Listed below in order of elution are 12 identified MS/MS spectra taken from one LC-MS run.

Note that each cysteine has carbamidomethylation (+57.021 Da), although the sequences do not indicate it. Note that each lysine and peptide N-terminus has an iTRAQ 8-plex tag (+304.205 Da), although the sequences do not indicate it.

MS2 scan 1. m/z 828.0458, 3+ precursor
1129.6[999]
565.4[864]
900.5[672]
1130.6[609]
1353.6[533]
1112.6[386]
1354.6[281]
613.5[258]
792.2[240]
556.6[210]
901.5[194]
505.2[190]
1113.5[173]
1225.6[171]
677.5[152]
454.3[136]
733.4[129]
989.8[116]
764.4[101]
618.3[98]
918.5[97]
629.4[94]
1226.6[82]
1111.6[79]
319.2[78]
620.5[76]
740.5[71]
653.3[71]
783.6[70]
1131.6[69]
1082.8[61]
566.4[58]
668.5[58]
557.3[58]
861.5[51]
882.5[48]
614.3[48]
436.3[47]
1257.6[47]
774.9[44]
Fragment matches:
319.2  y3 +SGR
505.2  y5 +GE
618.3  y6 +L
733.4  y7 +D
861.5  y8 +Q
918.5  y9 +G
1129.6  y11 +PN
565.4  y11²⁺
1257.6  y12 +Q
629.4  y12²⁺
792.2  y15²⁺ +PDL
653.3  b3 +STC
740.5  b4 +S
900.5  b5 +C
1112.6  b7 +PD
1225.6  b8 +L
613.5  b8²⁺
1353.6  b9 +Q
989.8  b15²⁺
1082.8  b17²⁺ +GE
1111.6  y11-H2O
620.5  y12-H2O²⁺
882.5  b5-H2O
1113.5  b7 M+1
1130.6  y11 M+1
1226.6  b8 M+1
1354.6  b9 M+1
Candidates, best first: {"STCSCPDLQPNGQDLGESGR": "99%"}
Mods: only the fixed ones | Chemical formula: C91[13C]7H160N31[15N]O39S2 | Mass error: -0.5 ppm | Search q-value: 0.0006 | Protein match: Nardilysin (Nrdc, P47245)

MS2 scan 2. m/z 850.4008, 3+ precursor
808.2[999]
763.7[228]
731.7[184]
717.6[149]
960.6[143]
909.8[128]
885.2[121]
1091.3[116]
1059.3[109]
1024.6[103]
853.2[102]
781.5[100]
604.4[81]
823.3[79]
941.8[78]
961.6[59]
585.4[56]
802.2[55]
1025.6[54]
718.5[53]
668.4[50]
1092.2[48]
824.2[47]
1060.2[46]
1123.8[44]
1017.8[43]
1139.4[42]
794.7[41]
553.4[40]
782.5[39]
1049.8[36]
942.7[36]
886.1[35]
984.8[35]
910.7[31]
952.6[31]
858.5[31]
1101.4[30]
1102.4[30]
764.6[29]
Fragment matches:
781.5  y6
1024.6  y8 +QD
941.8  y15²⁺
1049.8  y17²⁺ +TD
553.4  b2 +M[Oxidation]T
668.4  b3 +D
763.7  b10²⁺
885.2  b12²⁺ +QD
984.8  b14²⁺ +AQ
782.5  y6 M+1
1025.6  y8 M+1
Candidates, best first: {"M[Oxidation]TDTERDQIDQDAQIFM[Oxidation]R": "90%"}
Mods: oxidation on M1 and oxidation on M17 | Chemical formula: C97[13C]7H169N30[15N]O39S2 | Mass error: -1.4 ppm | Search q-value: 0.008 | Protein match: Syntaxin-18 (Stx18, Q68FW4)

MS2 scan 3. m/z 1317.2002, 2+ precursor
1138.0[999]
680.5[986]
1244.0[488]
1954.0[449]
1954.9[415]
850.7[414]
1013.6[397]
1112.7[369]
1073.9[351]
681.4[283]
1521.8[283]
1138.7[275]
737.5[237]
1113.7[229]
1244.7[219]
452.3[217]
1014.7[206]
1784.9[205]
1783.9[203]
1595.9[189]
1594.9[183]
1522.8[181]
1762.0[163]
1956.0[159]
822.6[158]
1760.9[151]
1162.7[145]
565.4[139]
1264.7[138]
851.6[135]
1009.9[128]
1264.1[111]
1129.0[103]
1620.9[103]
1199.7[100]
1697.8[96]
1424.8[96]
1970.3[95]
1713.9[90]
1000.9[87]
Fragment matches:
1521.8  y11
1620.9  y12 +V
1783.9  y13 +Y
1954.0  y15 +GI
452.3  b1 +F
565.4  b2 +L
680.5  b3 +D
737.5  b4 +G
850.7  b5 +I
1013.6  b6 +Y
1112.7  b7 +V
1199.7  b8 +S
1760.9  b10 +EK
1009.9  b13²⁺ +GTV
1073.9  b14²⁺ +Q
1138.0  b15²⁺ +Q
1244.0  b17²⁺ +PD
822.6  a5
681.4  b3 M+1
851.6  b5 M+1
1014.7  b6 M+1
1113.7  b7 M+1
1522.8  y11 M+1
1762.0  b10 M+1
1784.9  y13 M+1
1954.9  y15 M+1
Candidates, best first: {"FLDGIYVSEKGTVQQPDE": "99%"}
Mods: only the fixed ones | Chemical formula: C104[13C]14H185N27[15N]2O38 | Mass error: +0.5 ppm | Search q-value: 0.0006

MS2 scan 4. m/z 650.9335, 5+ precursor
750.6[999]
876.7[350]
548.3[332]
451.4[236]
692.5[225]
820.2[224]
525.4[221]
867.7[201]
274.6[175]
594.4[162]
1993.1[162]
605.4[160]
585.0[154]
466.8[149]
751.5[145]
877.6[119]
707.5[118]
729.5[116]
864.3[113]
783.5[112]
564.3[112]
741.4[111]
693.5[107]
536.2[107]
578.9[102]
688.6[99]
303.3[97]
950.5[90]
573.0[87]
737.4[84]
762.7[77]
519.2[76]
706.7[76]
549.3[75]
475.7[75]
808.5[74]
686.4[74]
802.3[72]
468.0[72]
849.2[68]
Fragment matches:
451.4  y1 +K
548.3  y2 +P
274.6  y2²⁺
605.4  y3 +G
303.3  y3²⁺
692.5  y4 +S
750.6  y11²⁺
594.4  b2 +CE
707.5  b3 +L
706.7  b10²⁺
820.2  b12²⁺ +IN
876.7  b13²⁺ +L
950.5  b6-H2O
867.7  b13-H2O²⁺
549.3  y2 M+1
693.5  y4 M+1
Candidates, best first: {"CELSSSVQTDINLPYLTM[Oxidation]DASGPK": "90%"}
Mods: oxidation on M18 | Chemical formula: C125[13C]14H228N34[15N]2O48S2 | Mass error: -1.5 ppm | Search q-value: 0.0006

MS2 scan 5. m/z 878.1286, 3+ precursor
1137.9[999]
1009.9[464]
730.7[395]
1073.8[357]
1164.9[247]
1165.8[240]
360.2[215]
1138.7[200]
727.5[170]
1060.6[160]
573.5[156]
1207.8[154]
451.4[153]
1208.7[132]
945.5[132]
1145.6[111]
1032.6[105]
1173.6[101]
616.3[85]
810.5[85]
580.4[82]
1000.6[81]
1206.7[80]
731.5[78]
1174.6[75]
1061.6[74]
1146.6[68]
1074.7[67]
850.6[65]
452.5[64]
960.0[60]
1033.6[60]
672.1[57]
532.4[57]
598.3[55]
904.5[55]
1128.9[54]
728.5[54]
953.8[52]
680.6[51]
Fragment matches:
451.4  y1 +K
580.4  y2 +E
727.5  y3 +F
945.5  y5 +AM[Oxidation]
1060.6  y6 +D
1173.6  y7 +L
532.4  b2 +NL
904.5  b5 +DQE
1032.6  b6 +Q
1145.6  b7 +L
573.5  b7²⁺
730.7  b10²⁺ +SQV
953.8  b14²⁺
672.1  b9-H2O²⁺
452.5  y1 M+1
728.5  y3 M+1
1033.6  b6 M+1
1061.6  y6 M+1
1146.6  b7 M+1
1174.6  y7 M+1
Candidates, best first: {"NLDQEQLSQVLDAM[Oxidation]FEK": "90%"}
Mods: oxidation on M14 | Chemical formula: C100[13C]14H186N28[15N]2O38S | Mass error: -1.4 ppm | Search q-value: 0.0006 | Protein match: cAMP-dependent protein kinase type II-alpha regulatory subunit (Prkar2a, P12368)

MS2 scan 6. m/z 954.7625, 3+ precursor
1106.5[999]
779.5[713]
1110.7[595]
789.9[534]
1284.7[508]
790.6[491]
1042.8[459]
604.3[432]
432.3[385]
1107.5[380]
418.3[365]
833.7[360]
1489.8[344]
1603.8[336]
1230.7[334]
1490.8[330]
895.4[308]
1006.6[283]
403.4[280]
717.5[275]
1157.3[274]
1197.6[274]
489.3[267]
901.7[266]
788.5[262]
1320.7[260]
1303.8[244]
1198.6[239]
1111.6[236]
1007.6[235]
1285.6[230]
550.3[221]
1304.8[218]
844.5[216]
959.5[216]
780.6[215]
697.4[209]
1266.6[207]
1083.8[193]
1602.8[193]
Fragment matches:
403.4  y5
550.3  y6 +F
697.4  y7 +F
844.5  y8 +M[Oxidation]
959.5  y9 +D
1106.5  y10 +F
789.9  y14²⁺
833.7  y15²⁺ +S
1042.8  y19²⁺
779.5  b6
1110.7  b9 +PSF
1197.6  b10 +S
1284.7  b11 +S
1083.8  b18²⁺
1157.3  b19²⁺ +F
1230.7  b20²⁺ +F
1266.6  b11-H2O
780.6  b6 M+1
1107.5  y10 M+1
1111.6  b9 M+1
1198.6  b10 M+1
1285.6  b11 M+1
Candidates, best first: {"EGGSGSPSFSSPM[Oxidation]DIFDM[Oxidation]FFGGGGR": "90%"}
Mods: oxidation on M13 and oxidation on M18 | Chemical formula: C117[13C]7H180N31[15N]O42S2 | Mass error: +2.7 ppm | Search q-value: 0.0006 | Protein match: DnaJ (Hsp40) homolog, subfamily A, member 4 (Dnaja4, Q4QR73)

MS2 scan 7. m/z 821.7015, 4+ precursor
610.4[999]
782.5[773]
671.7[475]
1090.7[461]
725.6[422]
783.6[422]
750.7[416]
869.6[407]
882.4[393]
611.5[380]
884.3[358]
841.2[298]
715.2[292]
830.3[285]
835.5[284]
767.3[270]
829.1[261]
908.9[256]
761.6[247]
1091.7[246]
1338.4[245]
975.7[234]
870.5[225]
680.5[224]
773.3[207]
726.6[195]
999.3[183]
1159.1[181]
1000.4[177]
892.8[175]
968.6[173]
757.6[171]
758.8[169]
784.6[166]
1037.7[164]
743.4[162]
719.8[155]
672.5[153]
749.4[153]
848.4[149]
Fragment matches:
610.4  y6
725.6  y7 +D
782.5  y8 +G
869.6  y9 +S
968.6  y10 +V
761.6  y17²⁺
884.3  y20²⁺ +SAS
757.6  b4
975.7  b6 +FA
1090.7  b7 +D
611.5  y6 M+1
726.6  y7 M+1
783.6  y8 M+1
870.5  y9 M+1
1091.7  b7 M+1
Candidates, best first: {"LLLLFADPTASASASAPTAAAAVSGDPGPALR": "90%"}
Mods: only the fixed ones | Chemical formula: C139[13C]7H239N38[15N]O46 | Mass error: +0.1 ppm | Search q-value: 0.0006 | Protein match: Lysine-specific demethylase (Kdm3b, A0A8I5ZXX2)

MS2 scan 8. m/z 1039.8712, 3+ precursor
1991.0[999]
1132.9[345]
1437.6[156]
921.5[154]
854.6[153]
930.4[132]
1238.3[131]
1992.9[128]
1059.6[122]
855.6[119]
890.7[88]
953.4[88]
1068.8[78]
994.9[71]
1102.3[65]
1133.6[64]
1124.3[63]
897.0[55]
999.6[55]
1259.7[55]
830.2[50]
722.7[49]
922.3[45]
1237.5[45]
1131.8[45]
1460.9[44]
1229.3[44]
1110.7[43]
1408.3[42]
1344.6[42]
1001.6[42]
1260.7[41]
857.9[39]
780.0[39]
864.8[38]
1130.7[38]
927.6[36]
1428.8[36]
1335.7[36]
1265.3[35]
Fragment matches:
854.6  y8
1001.6  y9 +M[Oxidation]
1130.7  y10 +E
1259.7  y11 +E
1133.6  b7
722.7  b9²⁺ +FY
830.2  b11²⁺ +NT
930.4  b13²⁺ +SI
994.9  b14²⁺ +E
1132.9  b16²⁺ +EM[Oxidation]
1437.6  b22²⁺
1260.7  y11 M+1
Candidates, best first: {"TLRDIETFYNTSIEEM[Oxidation]PLNVADLI": "90%"}
Mods: oxidation on M16 | Chemical formula: C131[13C]7H221N32[15N]O46S | Mass error: +0.7 ppm | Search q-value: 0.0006

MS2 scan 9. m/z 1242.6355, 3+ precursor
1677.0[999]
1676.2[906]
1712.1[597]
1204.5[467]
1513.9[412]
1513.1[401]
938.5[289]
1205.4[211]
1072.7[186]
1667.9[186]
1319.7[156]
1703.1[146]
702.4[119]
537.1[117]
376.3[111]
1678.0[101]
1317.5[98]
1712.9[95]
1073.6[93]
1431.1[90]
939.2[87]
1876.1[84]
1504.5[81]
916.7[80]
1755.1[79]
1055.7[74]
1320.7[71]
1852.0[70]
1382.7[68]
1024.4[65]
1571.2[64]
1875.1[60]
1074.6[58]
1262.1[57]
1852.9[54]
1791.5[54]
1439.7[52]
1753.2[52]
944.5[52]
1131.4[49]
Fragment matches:
916.7  y8
1072.7  y9 +R
537.1  y9²⁺
1712.1  y15
1875.1  y16 +Y
938.5  y16²⁺
1024.4  y18²⁺ +GD
1439.7  y25²⁺
1513.1  y26²⁺ +F
1676.2  y29²⁺ +PND
376.3  b1 +A
702.4  b4 +PND
1319.7  b9
1852.0  b14
1431.1  y25-NH3²⁺
1204.5  y21²⁺ or b8
1320.7  b9 M+1
1852.9  b14 M+1
1876.1  y16 M+1
Candidates, best first: {"APNDFNLQDFNVGDYIQAVLDRNLAENISR": "90%"}
Mods: only the fixed ones | Chemical formula: C156[13C]7H253N46[15N]O53 | Mass error: +2.5 ppm | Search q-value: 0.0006 | Protein match: Glycogen phosphorylase, liver form (Pygl, P09811)

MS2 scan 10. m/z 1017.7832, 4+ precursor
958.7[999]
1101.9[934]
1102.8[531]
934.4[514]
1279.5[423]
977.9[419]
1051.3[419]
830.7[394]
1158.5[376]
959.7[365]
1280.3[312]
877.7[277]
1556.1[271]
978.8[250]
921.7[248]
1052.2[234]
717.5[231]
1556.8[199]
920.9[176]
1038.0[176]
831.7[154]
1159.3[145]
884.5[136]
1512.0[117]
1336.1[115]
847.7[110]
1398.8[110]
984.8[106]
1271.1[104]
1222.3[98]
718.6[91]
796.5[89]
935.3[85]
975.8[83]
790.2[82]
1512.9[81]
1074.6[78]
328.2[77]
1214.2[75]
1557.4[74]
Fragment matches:
790.2  y13²⁺
920.9  y15²⁺ +M[Oxidation]D
977.9  y16²⁺ +I
1051.3  y17²⁺ +F
1101.9  y18²⁺ +T
1158.5  y19²⁺ +L
1222.3  y20²⁺ +Q
1279.5  y21²⁺ +N
1336.1  y22²⁺ +I
1556.1  y26²⁺
717.5  b4
830.7  b5 +I
958.7  b6 +Q
1398.8  b10
1512.0  b11 +I
877.7  b13²⁺ +NQ
934.4  b14²⁺ +L
984.8  b15²⁺ or y8-NH3
718.6  b4 M+1
831.7  b5 M+1
959.7  b6 M+1
1512.9  b11 M+1
Candidates, best first: {"LEGLIQPDDLINQLTFIM[Oxidation]DANQTYLVSERLER": "90%"}
Mods: oxidation on M18 | Chemical formula: C172[13C]7H291N46[15N]O58S | Mass error: -3.8 ppm | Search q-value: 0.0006

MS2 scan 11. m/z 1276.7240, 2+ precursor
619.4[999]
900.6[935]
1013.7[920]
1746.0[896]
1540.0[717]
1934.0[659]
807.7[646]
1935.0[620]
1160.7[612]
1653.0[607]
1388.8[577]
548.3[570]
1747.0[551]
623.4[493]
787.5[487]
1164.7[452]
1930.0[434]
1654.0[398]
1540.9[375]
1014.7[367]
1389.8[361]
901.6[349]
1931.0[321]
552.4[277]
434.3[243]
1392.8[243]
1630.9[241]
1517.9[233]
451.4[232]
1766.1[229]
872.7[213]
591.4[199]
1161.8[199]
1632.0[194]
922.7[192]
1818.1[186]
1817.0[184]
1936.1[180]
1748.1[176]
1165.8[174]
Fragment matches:
451.4  y1 +K
552.4  y2 +T
623.4  y3 +A
807.7  y5 +AI
922.7  y6 +D
1164.7  y8 +EI
1392.8  y10 +ID
1540.0  y11 +F
1653.0  y12 +I
1766.1  y13 +I
1934.0  y15 +PA
434.3  b1 +E
548.3  b2 +N
619.4  b3 +A
787.5  b5 +PA
900.6  b6 +I
1013.7  b7 +I
1160.7  b8 +F
1388.8  b10 +ID
1517.9  b11 +E
1630.9  b12 +I
1746.0  b13 +D
1817.0  b14 +A
1930.0  b15 +I
591.4  a3
872.7  a6
901.6  b6 M+1
1014.7  b7 M+1
1161.8  b8 M+1
1165.8  y8 M+1
1389.8  b10 M+1
1540.9  y11 M+1
1632.0  b12 M+1
1654.0  y12 M+1
1747.0  b13 M+1
1818.1  b14 M+1
1931.0  b15 M+1
1935.0  y15 M+1
Candidates, best first: {"ENAPAIIFIDEIDAIATK": "99%"}
Mods: only the fixed ones | Chemical formula: C102[13C]14H190N26[15N]2O35 | Mass error: -1.0 ppm | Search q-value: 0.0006 | Protein match: 26S proteasome regulatory subunit 6B (Psmc4, Q63570)

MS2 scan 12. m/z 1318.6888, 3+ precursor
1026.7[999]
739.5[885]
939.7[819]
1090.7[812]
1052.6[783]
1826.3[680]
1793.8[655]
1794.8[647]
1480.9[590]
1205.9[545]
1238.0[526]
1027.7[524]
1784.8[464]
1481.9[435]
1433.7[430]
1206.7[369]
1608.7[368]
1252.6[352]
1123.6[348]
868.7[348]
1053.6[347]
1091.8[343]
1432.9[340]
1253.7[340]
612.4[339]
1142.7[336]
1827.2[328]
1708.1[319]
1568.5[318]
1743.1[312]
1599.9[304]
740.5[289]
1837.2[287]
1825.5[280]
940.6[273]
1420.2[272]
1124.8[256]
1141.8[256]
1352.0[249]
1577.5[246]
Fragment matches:
1090.7  y9
1205.9  y10 +D
1238.0  y18²⁺
1352.0  y20²⁺ +LD
1608.7  y25²⁺
739.5  b4
868.7  b5 +E
939.7  b6 +A
1052.6  b7 +I
1123.6  b8 +A
1252.6  b9 +E
1480.9  b11 +LD
1432.9  b20²⁺
740.5  b4 M+1
940.6  b6 M+1
1053.6  b7 M+1
1091.8  y9 M+1
1124.8  b8 M+1
1206.7  y10 M+1
1253.7  b9 M+1
1481.9  b11 M+1
Candidates, best first: {"TAFDEAIAELDTLNEESYKDSTLIM[Oxidation]QLLR": "90%"}
Mods: oxidation on M25 | Chemical formula: C159[13C]14H281N41[15N]2O59S | Mass error: +0.1 ppm | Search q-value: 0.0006 | Protein match: 14-3-3 protein beta/alpha (Ywhab, P35213)

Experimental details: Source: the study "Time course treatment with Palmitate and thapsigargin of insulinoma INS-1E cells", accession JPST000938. Sample: Rattus rattus. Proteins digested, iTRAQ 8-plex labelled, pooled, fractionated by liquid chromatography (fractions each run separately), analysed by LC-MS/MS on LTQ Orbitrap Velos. Sample details: material: INS-1E insulinoma cells; strain: INS-1E. Proteolytic enzyme: trypsin. Acquisition: CID on LTQ Orbitrap Velos. The fragment scans are low resolution (about ±0.5 m/z).